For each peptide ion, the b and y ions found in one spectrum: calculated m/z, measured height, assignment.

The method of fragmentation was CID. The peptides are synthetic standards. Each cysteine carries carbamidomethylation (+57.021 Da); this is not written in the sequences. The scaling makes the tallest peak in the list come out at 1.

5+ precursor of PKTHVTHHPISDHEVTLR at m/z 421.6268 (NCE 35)
155.425:0.002 "b4+++"
164.105:0.001 "b3++"
175.119:0.028 "y1"
195.129:0.010 "y3++"
222.131:0.002 "b6+++"
226.155:0.010 "b2"
232.634:0.023 "b4++"
244.663:0.006 "y4++"
282.169:0.046 "b5++"
288.203:0.025 "y2"
309.184:0.005 "y5++"
313.503:0.036 "b8+++"
327.203:0.004 "b3"
332.692:0.008 "b6++"
345.854:0.004 "b9+++"
357.193:0.005 "y9+++"
377.714:0.067 "y6++"
383.549:0.187 "b10+++"
389.544:1.000 "y10+++"
401.222:0.082 "b7++"
435.227:0.064 "y7++"
435.230:0.064 "y11+++"
450.902:0.080 "b12+++"
464.262:0.023 "b4"
469.751:0.212 "b8++"
478.743:0.074 "y8++"
480.916:0.044 "y12+++"
488.319:0.152 "y4"
496.588:0.172 "b13+++"
514.599:0.143 "y13+++"
518.278:0.005 "b9++"
535.285:0.043 "y9++"
539.602:0.069 "b14+++"
547.622:0.074 "y14+++"
563.330:0.010 "b5"
572.625:0.003 "b15+++"
574.820:0.033 "b10++"
583.812:0.101 "y10++"
593.308:0.005 "y15+++"
606.308:0.002 "b16+++"
617.362:0.045 "y5"
618.336:0.022 "b11++"
626.990:0.016 "y16+++"
644.003:0.012 "b17+++"
652.341:0.015 "y11++"
664.378:0.002 "b6"
675.849:0.071 "b12++"
720.871:0.001 "y12++"
744.379:0.010 "b13++"
754.421:0.004 "y6"
771.395:0.001 "y13++"
801.437:0.016 "b7"
808.900:0.001 "b14++"
869.448:0.007 "y7"
889.458:0.001 "y15++"
938.495:0.002 "b8"
956.480:0.005 "y8"
1069.564:0.001 "y9"
1148.632:0.001 "b10"

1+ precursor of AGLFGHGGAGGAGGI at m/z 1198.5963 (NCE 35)
374.203:0.004 "y5"
389.218:0.001 "b4"
431.225:0.017 "y6"
446.240:0.006 "b5"
502.262:0.019 "y7"
559.283:0.029 "y8"
583.299:0.320 "b6"
616.305:0.194 "y9"
640.320:0.210 "b7"
697.342:0.174 "b8"
753.364:0.328 "y10"
768.379:0.503 "b9"
810.385:0.393 "y11"
825.400:0.300 "b10"
882.422:0.318 "b11"
953.459:1.000 "b12"
957.454:0.301 "y12"
1010.480:0.485 "b13"
1067.502:0.528 "b14"
1070.538:0.187 "y13"
1127.559:0.070 "y14"

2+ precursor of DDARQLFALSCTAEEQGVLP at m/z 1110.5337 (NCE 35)
328.223:0.001 "y3"
385.245:0.002 "y4"
458.199:0.009 "b4"
513.303:0.006 "y5"
559.285:0.004 "b10++"
586.258:0.011 "b5"
639.301:0.001 "b11++"
642.346:0.008 "y6"
699.342:0.028 "b6"
725.343:0.002 "b13++"
771.388:0.007 "y7"
789.865:0.005 "b14++"
842.425:0.007 "y8"
846.410:0.072 "b7"
854.386:0.010 "b15++"
917.448:0.063 "b8"
918.415:0.035 "b16++"
943.473:0.012 "y9"
946.926:0.053 "b17++"
959.988:0.010 "y17++"
995.507:0.032 "y18++"
996.460:0.544 "b18++"
1030.532:0.233 "b9"
1053.002:1.000 "b19++"
1053.020:1.000 "y19++"
1117.564:0.018 "b10"
1190.536:0.042 "y11"
1277.594:0.029 "b11"
1303.620:0.015 "y12"
1374.657:0.016 "y13"
1378.642:0.023 "b12"
1449.679:0.026 "b13"
1521.725:0.007 "y14"
1578.722:0.026 "b14"
1634.809:0.003 "y15"
1707.764:0.017 "b15"
1762.868:0.003 "y16"
1835.823:0.015 "b16"
1892.844:0.003 "b17"
1991.913:0.029 "b18"

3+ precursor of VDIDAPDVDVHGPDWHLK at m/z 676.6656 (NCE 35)
199.132:0.005 "y3++"
215.103:0.041 "b2"
260.197:0.009 "y2"
292.171:0.004 "y4++"
328.187:0.044 "b3"
397.256:0.018 "y3"
398.211:0.011 "y6++"
443.214:0.051 "b4"
495.251:0.023 "y8++"
514.251:0.115 "b5"
544.785:0.097 "y9++"
583.335:0.039 "y4"
602.299:0.034 "y10++"
611.304:0.041 "b6"
617.291:0.021 "b12++"
651.833:0.053 "y11++"
709.347:0.033 "y12++"
723.331:0.016 "b14++"
726.330:0.013 "b7"
757.873:1.000 "y13++"
793.392:0.422 "y14++"
795.415:0.039 "y6"
816.370:0.011 "b15++"
825.399:0.017 "b8"
850.905:0.842 "y15++"
884.900:0.024 "b16++"
907.447:0.842 "y16++"
940.426:0.028 "b9"
941.442:0.012 "b17++"
964.961:0.255 "y17++"
989.495:0.008 "y8"
1039.494:0.008 "b10"
1088.564:0.012 "y9"
1176.553:0.002 "b11"
1203.591:0.002 "y10"
1302.659:0.002 "y11"
1330.627:0.001 "b13"
1417.686:0.001 "y12"

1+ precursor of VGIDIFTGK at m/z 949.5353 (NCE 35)
270.181:0.008 "b3"
305.182:0.216 "y3"
385.208:0.236 "b4"
452.250:1.000 "y4"
498.292:0.190 "b5"
565.334:0.881 "y5"
645.361:0.188 "b6"
680.361:0.374 "y6"
746.408:0.173 "b7"
793.445:0.110 "y7"
803.430:0.262 "b8"
850.467:0.109 "y8"

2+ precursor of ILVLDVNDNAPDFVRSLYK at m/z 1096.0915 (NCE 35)
310.176:0.010 "y2"
326.244:0.031 "b3"
423.260:0.031 "y3"
439.328:0.023 "b4"
510.292:0.077 "y4"
554.355:0.097 "b5"
598.327:0.287 "y10++"
653.423:0.083 "b6"
655.349:0.068 "y11++"
666.393:0.170 "y5"
712.862:0.027 "y12++"
765.462:0.123 "y6"
767.466:0.046 "b7"
769.884:0.064 "y13++"
819.418:0.621 "y14++"
841.449:0.038 "b15++"
876.931:0.150 "y15++"
882.493:0.275 "b8"
884.965:0.041 "b16++"
912.530:0.839 "y7"
933.473:0.396 "y16++"
983.007:0.425 "y17++"
996.536:0.182 "b9"
1023.039:0.090 "b18++"
1027.557:0.054 "y8"
1039.549:0.107 "y18++"
1067.573:0.384 "b10"
1124.610:0.902 "y9"
1164.626:0.029 "b11"
1195.647:0.234 "y10"
1279.653:0.165 "b12"
1309.690:1.000 "y11"
1424.717:0.170 "y12"
1426.721:0.037 "b13"
1525.790:0.029 "b14"
1538.760:0.380 "y13"
1637.828:0.234 "y14"
1681.891:0.084 "b15"
1752.855:0.171 "y15"
1768.923:0.013 "b16"
1865.939:0.066 "y16"
1882.007:0.166 "b17"
1965.008:0.027 "y17"